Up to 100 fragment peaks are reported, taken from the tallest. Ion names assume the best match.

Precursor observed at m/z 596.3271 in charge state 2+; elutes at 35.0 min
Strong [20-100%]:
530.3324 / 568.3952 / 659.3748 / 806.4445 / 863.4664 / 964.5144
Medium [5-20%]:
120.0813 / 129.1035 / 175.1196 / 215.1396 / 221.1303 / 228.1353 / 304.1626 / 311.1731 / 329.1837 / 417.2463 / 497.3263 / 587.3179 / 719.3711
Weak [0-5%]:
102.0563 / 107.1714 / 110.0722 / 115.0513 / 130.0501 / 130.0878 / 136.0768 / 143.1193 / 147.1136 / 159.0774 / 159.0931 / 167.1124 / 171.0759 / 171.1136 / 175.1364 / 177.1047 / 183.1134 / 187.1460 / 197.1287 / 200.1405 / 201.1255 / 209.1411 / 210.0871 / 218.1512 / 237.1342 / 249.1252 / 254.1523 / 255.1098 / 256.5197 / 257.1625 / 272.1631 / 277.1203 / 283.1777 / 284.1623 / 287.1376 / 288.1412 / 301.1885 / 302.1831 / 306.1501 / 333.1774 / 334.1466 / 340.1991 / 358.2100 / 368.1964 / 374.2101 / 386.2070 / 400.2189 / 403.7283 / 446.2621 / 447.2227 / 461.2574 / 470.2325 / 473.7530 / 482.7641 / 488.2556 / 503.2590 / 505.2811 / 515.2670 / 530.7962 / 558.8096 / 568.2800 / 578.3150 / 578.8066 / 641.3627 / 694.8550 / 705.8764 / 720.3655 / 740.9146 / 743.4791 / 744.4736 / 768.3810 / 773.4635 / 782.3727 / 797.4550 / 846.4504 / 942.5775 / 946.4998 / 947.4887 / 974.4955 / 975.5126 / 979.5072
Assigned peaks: y7 = 863.4664; y8 = 964.5144; y6 = 806.4445; y5 = 659.3748; y4 = 530.3324; b3 = 228.1353; prec-H2O++ = 587.3179; y1 = 175.1196; b4 = 329.1837; immonium F = 120.0813; y3 = 417.2463; LT internal = 215.1396; y2 = 304.1626; b4-H2O = 311.1731; b5 = 386.2070; a3 = 200.1405; LT-CO internal = 187.1460; TG internal = 159.0774; b6-H2O = 515.2670; y8-H2O = 946.4998; b5-H2O = 368.1964; y10-H2O++ = 558.8096; y8++ = 482.7641; GL-CO internal = 143.1193; y8-H2O++ = 473.7530; a4 = 301.1885; y6++ = 403.7283; GFEL internal = 447.2227; LT-H2O internal = 197.1287; GL internal = 171.1136; a5 = 358.2100; GLT-H2O internal = 254.1523; FE-CO internal = 249.1252; GLT internal = 272.1631; FE internal = 277.1203; y5-H2O = 641.3627; b2 = 115.0513; y2-NH3 = 287.1376; y8-NH3 = 947.4887; immonium E = 102.0563; y3-NH3 = 400.2189
Proposed sequence: GGLTGFELLER, 0.99
Mods: none | Mass error: +8.5 ppm | Cleavages seen: 9 of 10 | From protein: TldD protein (SAMN02745219_01738, A0A1M6GHM3) | Observed mass: 1190.640 Da | Specificity: one end was not made by the enzyme

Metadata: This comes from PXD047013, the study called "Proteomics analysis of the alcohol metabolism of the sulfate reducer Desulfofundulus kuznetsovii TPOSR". The biological source of the sample is Desulfofundulus sp. TPOSR. Conditions of this sample: strain: TPOSR (DSM 110707); genome: GCF_011393055.1; material: cells; treatment: methanol (20 mM) as electron donor; time: mid-exponential phase. The digest was prepared with trypsin. The measurements used Orbitrap Exploris 480 as the mass spectrometer and HCD for fragmentation.